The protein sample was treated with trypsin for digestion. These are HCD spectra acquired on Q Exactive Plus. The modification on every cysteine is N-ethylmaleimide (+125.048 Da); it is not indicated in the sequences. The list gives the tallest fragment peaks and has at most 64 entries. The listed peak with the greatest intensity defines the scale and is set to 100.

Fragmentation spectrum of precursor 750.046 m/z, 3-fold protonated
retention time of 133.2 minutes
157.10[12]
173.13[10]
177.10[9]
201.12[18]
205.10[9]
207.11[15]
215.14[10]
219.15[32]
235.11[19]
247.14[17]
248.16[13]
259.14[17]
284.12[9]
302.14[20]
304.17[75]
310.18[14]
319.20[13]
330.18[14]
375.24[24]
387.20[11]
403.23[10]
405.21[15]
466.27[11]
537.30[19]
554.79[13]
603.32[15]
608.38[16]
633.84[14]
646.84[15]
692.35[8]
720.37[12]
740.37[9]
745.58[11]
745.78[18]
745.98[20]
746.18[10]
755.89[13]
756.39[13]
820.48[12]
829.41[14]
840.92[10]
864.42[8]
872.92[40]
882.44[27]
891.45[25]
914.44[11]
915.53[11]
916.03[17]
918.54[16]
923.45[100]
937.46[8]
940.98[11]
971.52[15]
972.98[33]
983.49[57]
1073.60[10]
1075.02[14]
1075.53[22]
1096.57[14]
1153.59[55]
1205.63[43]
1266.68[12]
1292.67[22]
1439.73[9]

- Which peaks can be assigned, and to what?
  y2 +TK (248.16), y3 +A (319.20), y4 +F (466.27), y5 +A (537.30), y9 (971.52), y10²⁺ +H (554.79), y11 +P (1205.63), y11²⁺ (603.32), y12 +S (1292.67), y12²⁺ (646.84), y13 +F (1439.73), y13²⁺ (720.37), y14²⁺ +A (755.89), y15²⁺ +M(ox) (829.41), y16²⁺ +S (872.92), y17²⁺ +T (923.45), y18²⁺ +V (972.98), y20²⁺ +GF (1075.02), b2 +VG (157.10), b3 +F (304.17), b4 +V (403.23), y16-CH4SO²⁺ (840.92), y17-CH4SO²⁺ (891.45), y17-H2O²⁺ (914.44), y18-CH4SO²⁺ (940.98), a4 (375.24), int VT-CO (173.13), int GF-CO (177.10), int VT (201.12), int GF (205.10), int FS-CO (207.11), int FV-CO (219.15), int FS (235.11), int FV (247.14), int GFVT (405.21), y14²⁺ 13C (756.39), y20²⁺ 13C (1075.53)

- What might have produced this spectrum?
  VGFVTSM(ox)AFSPHSSFLAFATK
How sure: confident